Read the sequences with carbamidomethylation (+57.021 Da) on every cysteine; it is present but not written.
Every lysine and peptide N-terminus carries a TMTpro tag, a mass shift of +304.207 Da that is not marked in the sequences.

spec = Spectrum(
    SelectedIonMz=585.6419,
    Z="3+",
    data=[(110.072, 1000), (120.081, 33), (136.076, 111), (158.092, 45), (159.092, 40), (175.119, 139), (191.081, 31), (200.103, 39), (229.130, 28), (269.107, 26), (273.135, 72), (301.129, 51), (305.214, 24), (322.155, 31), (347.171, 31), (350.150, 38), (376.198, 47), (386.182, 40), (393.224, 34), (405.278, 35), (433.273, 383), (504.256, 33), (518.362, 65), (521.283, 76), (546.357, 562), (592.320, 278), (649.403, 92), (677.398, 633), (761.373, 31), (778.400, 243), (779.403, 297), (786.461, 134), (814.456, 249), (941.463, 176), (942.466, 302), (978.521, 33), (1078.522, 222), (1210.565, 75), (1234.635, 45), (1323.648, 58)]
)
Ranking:
* QLMHYWAQFAR (confidence 99%)
Bond coverage: 9 of 10 | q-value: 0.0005 | Protein's organism: Python bivittatus
Explained peaks: 110.072 is immonium H; 677.398 is b3; 546.357 is b2; 433.273 is b1; 592.320 is y5; 814.456 is b4; 778.400 is y6; 1078.522 is y8; 941.463 is y7; 175.119 is y1; 786.461 is a4; 136.076 is immonium Y; 649.403 is a3; 521.283 is y4; 273.135 is internal HY-28; 518.362 is a2; 301.129 is internal HY; 376.198 is y3-17; 1234.635 is b7; 158.092 is y1-17; 386.182 is internal WAQ; 159.092 is immonium W; 200.103 is internal AQ; 350.150 is internal YW; 405.278 is a1; 393.224 is y3; 504.256 is y4-17; 120.081 is immonium F; 322.155 is internal YW-28; 761.373 is y6-17; 347.171 is internal AQF; 229.130 is y2-17; 269.107 is internal MH; 305.214 is tag ion

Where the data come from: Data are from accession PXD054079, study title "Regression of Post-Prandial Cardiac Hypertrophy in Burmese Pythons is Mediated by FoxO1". The sample derives from Python bivittatus. Conditions of this sample: material: heart ventricle tissue; mixed: pooled feeding timepoints (TMT multiplex). The sample was digested using trypsin. Instrument of acquisition: Q Exactive HF-X. Where isotope peaks gave a fragment's charge, it was converted to its singly charged m/z.